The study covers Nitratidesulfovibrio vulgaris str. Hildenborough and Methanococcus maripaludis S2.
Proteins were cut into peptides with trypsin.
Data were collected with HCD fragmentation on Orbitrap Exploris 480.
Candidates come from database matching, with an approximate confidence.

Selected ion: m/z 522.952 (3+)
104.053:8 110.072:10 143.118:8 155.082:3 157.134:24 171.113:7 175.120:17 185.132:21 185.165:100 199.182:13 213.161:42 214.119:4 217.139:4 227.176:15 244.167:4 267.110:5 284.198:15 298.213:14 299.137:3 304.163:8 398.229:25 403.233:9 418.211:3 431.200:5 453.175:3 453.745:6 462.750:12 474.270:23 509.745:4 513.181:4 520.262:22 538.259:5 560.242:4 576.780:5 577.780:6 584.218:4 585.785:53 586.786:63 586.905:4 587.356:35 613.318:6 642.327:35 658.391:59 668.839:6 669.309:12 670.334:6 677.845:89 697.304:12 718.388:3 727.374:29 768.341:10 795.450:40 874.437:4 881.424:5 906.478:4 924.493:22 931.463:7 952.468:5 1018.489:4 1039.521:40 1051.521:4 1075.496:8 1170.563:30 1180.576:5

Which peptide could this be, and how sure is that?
{"IVALMDEHALAVER": "99%"}

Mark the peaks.
104.053,M immonium
110.072,H immonium
143.118,int(VA-CO)
171.113,int(VA)
175.120,y1
185.165,a2
213.161,b2
267.110,int(EH)
284.198,b3
304.163,y2
398.229,y7(2+)
403.233,y3
431.200,int(ALMD)
453.175,int(DEHA)
453.745,y8-H2O(2+)
462.750,y8(2+)
474.270,y4
513.181,int(MDEH)
520.262,y9(2+)
576.780,y10-H2O(2+)
585.785,y10(2+)
587.356,y5
642.327,y11(2+)
658.391,y6
668.839,y12-H2O(2+)
677.845,y12(2+)
727.374,y13(2+)
795.450,y7
906.478,y8-H2O
924.493,y8
1039.521,y9
1170.563,y10

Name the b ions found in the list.
b2 and b3.

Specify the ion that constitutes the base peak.
m/z 185.165 is identified as a2, representing the first 2 residues (IV), charge 1+, minus CO.

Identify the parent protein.
Alanine--tRNA ligase (alaS, P61700, Nitratidesulfovibrio vulgaris), residues 474 to 487.

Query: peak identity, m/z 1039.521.
The peak at m/z 1039.521 is y9: the last 9 residues (DEHALAVER), charge 1+.